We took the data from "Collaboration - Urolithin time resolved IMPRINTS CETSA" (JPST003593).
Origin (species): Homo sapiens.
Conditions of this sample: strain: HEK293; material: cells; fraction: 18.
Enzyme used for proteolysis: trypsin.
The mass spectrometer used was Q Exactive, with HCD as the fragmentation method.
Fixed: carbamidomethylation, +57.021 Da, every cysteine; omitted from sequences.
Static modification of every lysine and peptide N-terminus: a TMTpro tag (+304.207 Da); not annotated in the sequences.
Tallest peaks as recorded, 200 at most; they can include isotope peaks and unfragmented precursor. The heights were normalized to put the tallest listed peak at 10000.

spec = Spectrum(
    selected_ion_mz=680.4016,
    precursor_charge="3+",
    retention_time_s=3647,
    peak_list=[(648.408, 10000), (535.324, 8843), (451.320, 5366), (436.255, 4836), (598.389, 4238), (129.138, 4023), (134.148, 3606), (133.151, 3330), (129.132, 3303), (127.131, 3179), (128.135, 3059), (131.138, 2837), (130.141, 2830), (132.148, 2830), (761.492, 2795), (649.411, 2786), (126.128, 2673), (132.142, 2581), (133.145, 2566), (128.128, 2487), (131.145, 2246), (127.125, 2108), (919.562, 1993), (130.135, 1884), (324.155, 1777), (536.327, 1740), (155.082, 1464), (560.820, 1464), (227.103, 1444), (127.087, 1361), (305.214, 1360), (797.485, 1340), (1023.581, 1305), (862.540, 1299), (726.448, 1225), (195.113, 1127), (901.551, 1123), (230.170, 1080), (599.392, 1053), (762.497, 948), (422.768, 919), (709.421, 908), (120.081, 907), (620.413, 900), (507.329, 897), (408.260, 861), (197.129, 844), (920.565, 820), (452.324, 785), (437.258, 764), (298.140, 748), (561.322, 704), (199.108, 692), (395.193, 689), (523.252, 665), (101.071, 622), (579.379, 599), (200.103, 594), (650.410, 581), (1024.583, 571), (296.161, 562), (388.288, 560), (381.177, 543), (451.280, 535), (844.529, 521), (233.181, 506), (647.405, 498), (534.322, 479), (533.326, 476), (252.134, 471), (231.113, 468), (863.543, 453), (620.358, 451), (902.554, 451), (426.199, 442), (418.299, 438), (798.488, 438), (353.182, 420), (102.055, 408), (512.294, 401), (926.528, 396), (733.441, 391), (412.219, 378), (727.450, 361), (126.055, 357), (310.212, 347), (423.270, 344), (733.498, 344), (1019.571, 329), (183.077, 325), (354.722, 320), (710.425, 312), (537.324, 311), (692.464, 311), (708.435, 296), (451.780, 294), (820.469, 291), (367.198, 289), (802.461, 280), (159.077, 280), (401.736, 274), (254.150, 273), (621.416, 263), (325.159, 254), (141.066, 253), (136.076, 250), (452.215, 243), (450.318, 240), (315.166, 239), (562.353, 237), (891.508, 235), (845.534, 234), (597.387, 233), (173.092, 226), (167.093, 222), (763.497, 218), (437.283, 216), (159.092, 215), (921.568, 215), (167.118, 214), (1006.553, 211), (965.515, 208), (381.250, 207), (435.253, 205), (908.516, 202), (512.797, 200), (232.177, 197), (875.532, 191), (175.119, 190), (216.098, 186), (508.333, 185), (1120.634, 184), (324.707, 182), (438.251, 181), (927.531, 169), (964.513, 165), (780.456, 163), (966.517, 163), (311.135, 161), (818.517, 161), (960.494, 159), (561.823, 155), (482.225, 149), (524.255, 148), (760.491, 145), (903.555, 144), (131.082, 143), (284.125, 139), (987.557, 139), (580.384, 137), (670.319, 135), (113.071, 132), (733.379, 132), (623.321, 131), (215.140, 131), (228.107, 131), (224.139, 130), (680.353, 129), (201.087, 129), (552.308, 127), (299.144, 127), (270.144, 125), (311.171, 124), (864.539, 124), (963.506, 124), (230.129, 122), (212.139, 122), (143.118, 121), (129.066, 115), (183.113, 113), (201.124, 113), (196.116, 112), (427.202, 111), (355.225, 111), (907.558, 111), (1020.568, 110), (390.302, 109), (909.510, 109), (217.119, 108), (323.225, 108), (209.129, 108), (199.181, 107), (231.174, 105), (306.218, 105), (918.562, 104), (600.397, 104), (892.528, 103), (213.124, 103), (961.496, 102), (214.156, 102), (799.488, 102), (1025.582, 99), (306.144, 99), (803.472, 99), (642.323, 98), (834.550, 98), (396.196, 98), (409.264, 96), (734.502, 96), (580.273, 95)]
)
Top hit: MVIITGPPEAQFK (99%)
Theoretical neutral mass: 2038.1782 Da
Bond coverage: 12 of 12
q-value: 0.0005
Fragment matches:
648.408 → b3+
535.324 → b2+
451.320 → y1+
436.255 → b1+
598.389 → y2+
129.138 → tag reporter
134.148 → tag reporter
133.151 → tag reporter
129.132 → tag reporter
127.131 → tag reporter
128.135 → tag reporter
131.138 → tag reporter
130.141 → tag reporter
132.148 → tag reporter
761.492 → b4+
649.411 → b3+ isotope
126.128 → tag reporter
132.142 → tag reporter
133.145 → tag reporter
128.128 → tag reporter
131.145 → tag reporter
127.125 → tag reporter
919.562 → b6+
130.135 → tag reporter
324.155 → int. PPE
536.327 → b2+ isotope
155.082 → int. GP
560.820 → y7++
227.103 → int. PE
127.087 → int. GP-CO
305.214 → whole tag
797.485 → y4+
1023.581 → y6+
862.540 → b5+
726.448 → y3+
195.113 → int. PP
901.551 → b6-H2O+
599.392 → y2+ isotope
762.497 → b4+ isotope
709.421 → y3-NH3+
120.081 → F immonium
620.413 → a3+
507.329 → a2+
408.260 → a1+
197.129 → int. IT-H2O
920.565 → b6+ isotope
452.324 → y1+ isotope
437.258 → b1+ isotope
298.140 → int. PEA
561.322 → y7++ isotope
199.108 → int. PE-CO
395.193 → int. PPEA
523.252 → int. PPEAQ
101.071 → Q immonium
200.103 → int. AQ
650.410 → b3+ 2nd isotope
1024.583 → y6+ isotope
381.177 → int. GPPE
844.529 → b5-H2O+
252.134 → int. GPP
863.543 → b5+ isotope
902.554 → b6-H2O+ isotope
426.199 → int. PEAQ
798.488 → y4+ isotope
353.182 → int. TGPP
102.055 → E immonium
512.294 → y6++
926.528 → y5+
727.450 → y3+ isotope
733.498 → a4+
183.077 → int. EA-H2O
710.425 → y3-NH3+ isotope
708.435 → y3-H2O+
159.077 → int. TG
621.416 → a3+ isotope
325.159 → int. PPE isotope
141.066 → int. TG-H2O
845.534 → b5-H2O+ isotope
173.092 → int. EA-CO
763.497 → b4+ 2nd isotope
921.568 → b6+ 2nd isotope
167.118 → int. PP-CO
1006.553 → y6-NH3+
908.516 → y5-H2O+
512.797 → y6++ isotope
508.333 → a2+ isotope
1120.634 → y7+
927.531 → y5+ isotope
780.456 → y4-NH3+
561.823 → y7++ 2nd isotope
524.255 → int. PPEAQ isotope
903.555 → b6-H2O+ 2nd isotope
131.082 → int. TG-CO
670.319 → int. PPEAQF
215.140 → int. IT
228.107 → int. PE isotope
201.087 → int. EA
552.308 → y7-NH3++
299.144 → int. PEA isotope
864.539 → b5+ 2nd isotope
196.116 → int. PP isotope
427.202 → int. PEAQ isotope
306.218 → whole tag isotope
600.397 → y2+ 2nd isotope
799.488 → y4+ 2nd isotope
1025.582 → y6+ 2nd isotope
306.144 → int. PPE-H2O
834.550 → a5+
396.196 → int. PPEA isotope
409.264 → a1+ isotope
734.502 → a4+ isotope